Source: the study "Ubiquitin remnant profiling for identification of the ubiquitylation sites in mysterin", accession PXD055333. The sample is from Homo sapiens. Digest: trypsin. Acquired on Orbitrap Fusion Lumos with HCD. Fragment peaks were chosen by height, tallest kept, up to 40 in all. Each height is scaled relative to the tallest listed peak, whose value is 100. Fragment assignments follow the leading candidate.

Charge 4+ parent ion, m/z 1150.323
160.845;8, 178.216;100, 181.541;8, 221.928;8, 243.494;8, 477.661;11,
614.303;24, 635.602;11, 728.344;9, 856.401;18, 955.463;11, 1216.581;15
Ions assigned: y5 = 614.303; y6 = 728.344; y7 = 856.401; y8 = 955.463; y10 = 1216.581
Likeliest peptide: DLGNLVLRPFGLSTENFQIK(+114.04)QDSSTGSYSINFVQNPNNNR, 0.60
Precursor neutral mass: 4597.263 Da